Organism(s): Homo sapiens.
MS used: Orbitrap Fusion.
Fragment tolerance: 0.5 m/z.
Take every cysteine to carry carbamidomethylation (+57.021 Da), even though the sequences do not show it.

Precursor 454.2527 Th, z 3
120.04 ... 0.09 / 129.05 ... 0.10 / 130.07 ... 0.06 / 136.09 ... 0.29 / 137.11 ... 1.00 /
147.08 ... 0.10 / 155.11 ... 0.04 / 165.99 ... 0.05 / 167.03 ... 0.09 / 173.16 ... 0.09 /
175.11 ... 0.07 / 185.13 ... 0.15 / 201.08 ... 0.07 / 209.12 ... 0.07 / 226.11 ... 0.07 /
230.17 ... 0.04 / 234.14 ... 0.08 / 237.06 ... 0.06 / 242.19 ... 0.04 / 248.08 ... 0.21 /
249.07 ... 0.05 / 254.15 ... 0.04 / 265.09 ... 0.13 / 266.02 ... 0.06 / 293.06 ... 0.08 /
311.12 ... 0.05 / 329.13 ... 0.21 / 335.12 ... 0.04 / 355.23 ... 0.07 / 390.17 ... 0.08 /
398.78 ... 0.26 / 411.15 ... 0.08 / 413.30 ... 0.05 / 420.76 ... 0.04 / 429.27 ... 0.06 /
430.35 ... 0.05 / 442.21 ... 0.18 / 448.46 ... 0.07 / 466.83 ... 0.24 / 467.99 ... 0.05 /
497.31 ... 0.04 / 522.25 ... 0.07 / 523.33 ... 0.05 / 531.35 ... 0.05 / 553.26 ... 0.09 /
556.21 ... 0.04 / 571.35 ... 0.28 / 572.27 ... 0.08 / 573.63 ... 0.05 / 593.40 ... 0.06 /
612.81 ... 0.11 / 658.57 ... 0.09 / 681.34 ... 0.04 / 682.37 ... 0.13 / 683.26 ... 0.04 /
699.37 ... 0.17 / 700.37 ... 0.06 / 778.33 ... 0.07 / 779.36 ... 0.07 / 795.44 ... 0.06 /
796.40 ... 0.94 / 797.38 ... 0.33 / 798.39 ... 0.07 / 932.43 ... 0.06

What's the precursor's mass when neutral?
M = (m/z − 1.00728) × 3 = 1359.736 Da.

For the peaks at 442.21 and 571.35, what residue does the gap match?
The gap is 129.14, which matches glutamate (E), residue mass 129.04.

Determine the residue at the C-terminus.
Arginine (R)

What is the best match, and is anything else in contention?
K[+8.0142]YEK[+8.0142]PQELSGR[+10.0083] [0.98]

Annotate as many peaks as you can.
185.13 -> y1 +R[+10.0083] | 242.19 -> y2 +G | 329.13 -> y3 +S | 442.21 -> y4 +L | 571.35 -> y5 +E | 699.37 -> y6 +Q | 796.40 -> y7 +P | 398.78 -> y7²⁺ | 932.43 -> y8 +K[+8.0142] | 466.83 -> y8²⁺ | 531.35 -> y9²⁺ +E | 612.81 -> y10²⁺ +Y | 429.27 -> b3 +K[+8.0142]YE | 167.03 -> y1-H2O | 311.12 -> y3-H2O | 553.26 -> y5-H2O | 681.34 -> y6-H2O | 682.37 -> y6-NH3 | 136.09 -> Y immonium | 572.27 -> y5 13C | 683.26 -> y6-NH3 13C | 700.37 -> y6 13C | 797.38 -> y7 13C

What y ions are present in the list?
y1, y2, y3, y4, y5, y6, y7, y8, y9 and y10.

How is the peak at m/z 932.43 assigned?
The signal at m/z 932.43 corresponds to y8, namely the last 8 residues (KPQELSGR), charge 1+.

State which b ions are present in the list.
b3.

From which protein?
Lysine-specific demethylase 2B (KDM2B, Q8NHM5), residues 805 to 815.